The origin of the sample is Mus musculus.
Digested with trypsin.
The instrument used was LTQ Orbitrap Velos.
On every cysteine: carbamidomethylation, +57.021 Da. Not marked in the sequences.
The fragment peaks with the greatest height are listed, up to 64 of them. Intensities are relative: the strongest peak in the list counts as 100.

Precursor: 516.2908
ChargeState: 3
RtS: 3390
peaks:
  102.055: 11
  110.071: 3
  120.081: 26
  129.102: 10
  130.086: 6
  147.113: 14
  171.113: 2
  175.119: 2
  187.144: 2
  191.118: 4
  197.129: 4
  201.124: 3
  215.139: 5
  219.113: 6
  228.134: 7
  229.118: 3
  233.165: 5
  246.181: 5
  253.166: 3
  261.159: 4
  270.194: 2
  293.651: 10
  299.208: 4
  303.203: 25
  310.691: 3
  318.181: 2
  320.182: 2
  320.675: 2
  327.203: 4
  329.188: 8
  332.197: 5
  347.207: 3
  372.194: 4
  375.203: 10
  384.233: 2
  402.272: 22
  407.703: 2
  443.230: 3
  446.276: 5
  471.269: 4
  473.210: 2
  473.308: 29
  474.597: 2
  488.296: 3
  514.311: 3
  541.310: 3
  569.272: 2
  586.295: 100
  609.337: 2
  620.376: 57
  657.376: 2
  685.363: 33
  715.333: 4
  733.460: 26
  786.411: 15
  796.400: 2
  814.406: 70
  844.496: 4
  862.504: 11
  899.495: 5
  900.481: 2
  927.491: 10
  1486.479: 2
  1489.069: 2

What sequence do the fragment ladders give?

The precursor sits at m/z 516.2908 with charge 3+, so the neutral mass is 1545.851 Da.

y ions: C-terminus first, starting mass water plus a proton (19.018):
y1 147.113: +128.095 = K
y2 246.181: +99.068 = V
y3 303.203: +57.022 = G
y4 402.272: +99.069 = V
y5 473.308: +71.036 = A
y6 620.376: +147.068 = F
y7 733.460: +113.084 = L/I
y8 862.504: +129.044 = E
From: last y ion; to: whole peptide (MH+); difference: 684.35 = a gap of unknown composition

b ladder as read from the N-terminus, with a proton (1.007) as the base:
b2 270.194: +269.187 = a gap, perhaps L/I + R
b3 384.233: +114.039 = N
b4 471.269: +87.036 = S
b5 586.295: +115.026 = D
b6 685.363: +99.068 = V
b7 814.406: +129.043 = E
b8 927.491: +113.085 = L/I

So far the sequence reads <269.187>NSDVELFAVGVK, with masses in place of the unread parts. Leu and Ile weigh the same, so both are written L.

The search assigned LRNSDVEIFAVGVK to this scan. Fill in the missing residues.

LR weighs 269.185, for the gap of 269.187.
Whole peptide: calculated 1545.851 Da, measured 1545.851.

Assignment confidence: 0.99
Peak identities:
* 102.055 = E immonium
* 120.081 = F immonium
* 129.102 = y1-H2O
* 130.086 = y1-NH3
* 147.113 = y1
* 171.113 = internal AV
* 191.118 = internal FA-CO
* 201.124 = internal VE-CO
* 219.113 = internal FA
* 228.134 = internal AVG
* 229.118 = internal VE
* 233.165 = internal IF-CO
* 246.181 = y2
* 253.166 = b2-NH3
* 261.159 = internal IF
* 270.194 = b2
* 293.651 = b5²⁺
* 303.203 = y3
* 310.691 = y6²⁺
* 318.181 = internal FAV
* 327.203 = internal AVGV
* 332.197 = internal IFA
* 375.203 = internal FAVG
* 384.233 = b3
* 402.272 = y4
* 407.703 = b7²⁺
* 471.269 = b4
* 473.210 = internal RNSD
* 473.308 = y5
* 569.272 = b5-NH3
* 586.295 = b5
* 620.376 = y6
* 685.363 = b6
* 733.460 = y7
* 786.411 = a7
* 796.400 = b7-H2O
* 814.406 = b7
* 844.496 = y8-H2O
* 862.504 = y8
* 899.495 = a8
* 927.491 = b8